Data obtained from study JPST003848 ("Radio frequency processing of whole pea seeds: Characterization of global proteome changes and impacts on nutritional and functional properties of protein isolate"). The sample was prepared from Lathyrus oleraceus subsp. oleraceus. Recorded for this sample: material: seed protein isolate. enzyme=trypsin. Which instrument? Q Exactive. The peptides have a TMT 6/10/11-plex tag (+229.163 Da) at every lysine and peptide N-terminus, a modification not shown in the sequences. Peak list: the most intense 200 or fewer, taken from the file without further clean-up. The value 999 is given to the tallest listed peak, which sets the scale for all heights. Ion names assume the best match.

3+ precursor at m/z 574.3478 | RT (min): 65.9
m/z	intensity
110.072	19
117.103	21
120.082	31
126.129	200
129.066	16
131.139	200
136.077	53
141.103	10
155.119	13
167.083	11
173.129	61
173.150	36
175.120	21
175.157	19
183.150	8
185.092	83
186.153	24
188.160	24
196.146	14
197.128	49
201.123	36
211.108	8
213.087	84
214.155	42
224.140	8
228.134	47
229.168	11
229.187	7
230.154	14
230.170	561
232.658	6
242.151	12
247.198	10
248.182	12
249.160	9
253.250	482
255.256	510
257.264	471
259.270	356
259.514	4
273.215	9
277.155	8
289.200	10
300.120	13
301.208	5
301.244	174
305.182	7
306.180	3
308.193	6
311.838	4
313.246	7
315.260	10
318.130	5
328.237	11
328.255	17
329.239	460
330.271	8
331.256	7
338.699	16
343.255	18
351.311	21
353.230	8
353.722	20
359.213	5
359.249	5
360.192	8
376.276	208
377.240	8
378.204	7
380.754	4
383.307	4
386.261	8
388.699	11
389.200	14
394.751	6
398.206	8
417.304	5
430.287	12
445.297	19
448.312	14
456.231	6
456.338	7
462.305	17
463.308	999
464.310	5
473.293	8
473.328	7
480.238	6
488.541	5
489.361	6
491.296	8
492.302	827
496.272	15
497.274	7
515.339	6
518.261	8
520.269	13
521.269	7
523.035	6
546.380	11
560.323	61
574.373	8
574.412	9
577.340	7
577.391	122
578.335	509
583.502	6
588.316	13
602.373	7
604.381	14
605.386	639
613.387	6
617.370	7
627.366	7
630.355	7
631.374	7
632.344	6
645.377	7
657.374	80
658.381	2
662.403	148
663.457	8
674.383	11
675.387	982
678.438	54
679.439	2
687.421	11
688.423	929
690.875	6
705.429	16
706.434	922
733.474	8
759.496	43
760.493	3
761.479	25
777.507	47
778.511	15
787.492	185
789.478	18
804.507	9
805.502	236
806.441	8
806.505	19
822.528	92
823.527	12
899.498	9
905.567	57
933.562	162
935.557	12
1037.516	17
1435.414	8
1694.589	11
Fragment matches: tag reporter = 126.13 | tag reporter = 131.14 | Imm-Y = 136.08 | internal TV-CO = 173.13 | internal PD-CO = 185.09 | internal TV = 201.12 | internal PD = 213.09 | internal QL-CO = 214.16 | internal VQ = 228.13 | tag ion = 230.17 | internal QL = 242.15 | internal YI-CO = 249.16 | internal YI = 277.16 | internal PDS = 300.12 | a(1) = 301.24 | b(1) = 329.24 | y(1)-NH3 = 359.25 | internal YIT-H2O = 360.19 | y(1) = 376.28 | internal YIT = 378.20 | y(2)-H2O = 445.30 | y(2) = 463.31 | y(2) iso1 = 464.31 | b(2) = 492.30 | y(3)-H2O = 560.32 | a(3) = 577.39 | y(3) = 578.34 | b(3) = 605.39 | y(4)-H2O = 657.37 | y(4)-H2O iso1 = 658.38 | y(4) = 675.39 | a(4) = 678.44 | a(4) iso1 = 679.44 | b(4)-H2O = 688.42 | b(4) = 706.43 | a(5) = 777.51 | a(5) iso1 = 778.51 | b(5)-H2O = 787.49 | b(5) = 805.50 | b(5) iso1 = 806.51 | y(6)-NH3 = 899.50 | a(6) = 905.57 | b(6) = 933.56
Top candidate: VYITVQLPDSK
Posterior probability: 0.99
Not ruled out: n/a
Elemental formula: C74[13C]8H135N15[15N]2O22; Monoisotopic mass: 1720.0177 Da; Explained intensity: 74%; Backbone bonds with an ion: 10 of 10